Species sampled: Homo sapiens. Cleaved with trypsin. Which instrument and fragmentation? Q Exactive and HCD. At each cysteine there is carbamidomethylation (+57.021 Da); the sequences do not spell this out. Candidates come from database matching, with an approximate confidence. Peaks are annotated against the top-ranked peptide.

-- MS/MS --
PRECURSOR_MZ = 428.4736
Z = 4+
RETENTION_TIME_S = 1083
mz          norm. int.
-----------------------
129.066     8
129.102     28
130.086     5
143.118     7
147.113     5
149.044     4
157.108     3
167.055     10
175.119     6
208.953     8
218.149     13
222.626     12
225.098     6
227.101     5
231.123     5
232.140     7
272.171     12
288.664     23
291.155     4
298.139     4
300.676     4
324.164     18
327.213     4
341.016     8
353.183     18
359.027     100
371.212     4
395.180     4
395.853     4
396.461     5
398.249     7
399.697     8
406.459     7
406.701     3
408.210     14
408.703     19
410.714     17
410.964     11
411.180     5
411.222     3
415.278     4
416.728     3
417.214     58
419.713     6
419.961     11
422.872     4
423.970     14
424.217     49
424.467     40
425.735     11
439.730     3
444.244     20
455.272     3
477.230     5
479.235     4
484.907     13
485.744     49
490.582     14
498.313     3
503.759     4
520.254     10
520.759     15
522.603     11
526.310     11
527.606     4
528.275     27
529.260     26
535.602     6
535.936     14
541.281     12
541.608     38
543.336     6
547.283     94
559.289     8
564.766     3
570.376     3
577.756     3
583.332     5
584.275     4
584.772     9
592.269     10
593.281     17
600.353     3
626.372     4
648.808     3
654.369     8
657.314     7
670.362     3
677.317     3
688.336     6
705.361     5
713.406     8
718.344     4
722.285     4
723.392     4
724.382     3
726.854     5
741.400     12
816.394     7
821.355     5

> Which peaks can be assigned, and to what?
175.119 -> y_1 +R | 232.140 -> y_2 +G | 130.086 -> y_3+++ +R | 288.664 -> y_5++ +ST | 705.361 -> y_6 +E | 353.183 -> y_6++ | 417.214 -> y_7++ +Q | 485.744 -> y_8++ +H | 324.164 -> y_8+++ | 529.260 -> y_9++ +S | 593.281 -> y_10++ +Q | 657.314 -> y_11++ +Q | 490.582 -> y_12+++ +R | 528.275 -> y_13+++ +L | 396.461 -> y_13++++ | 547.283 -> y_14+++ +G | 410.714 -> y_14++++ | 129.066 -> b_2 +AG | 398.249 -> b_4 +LR | 526.310 -> b_5 +Q | 654.369 -> b_6 +Q | 741.400 -> b_7 +S | 439.730 -> b_8++ +H | 503.759 -> b_9++ +Q | 157.108 -> y_1-H2O | 371.212 -> y_3-NH3 | 559.289 -> y_5-NH3 | 688.336 -> y_6-NH3 | 816.394 -> y_7-NH3 | 408.703 -> y_7-NH3++ | 477.230 -> y_8-NH3++ | 520.254 -> y_9-H2O++ | 584.275 -> y_10-H2O++ | 584.772 -> y_10-NH3++ | 648.808 -> y_11-NH3++ | 726.854 -> y_12-NH3++ | 723.392 -> b_7-H2O | 724.382 -> b_7-NH3 | 498.313 -> a_5 | 626.372 -> a_6 | 713.406 -> a_7 | 423.970 -> precursor-H2O++++ | 424.217 -> precursor-NH3++++ | 225.098 -> SH internal | 327.213 -> GLR internal | 455.272 -> GLRQ internal | 410.964 -> y_14++++ isotope | 424.467 -> precursor-NH3++++ isotope

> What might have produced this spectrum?
AGLRQQSHQESTRGR (prob. 0.99)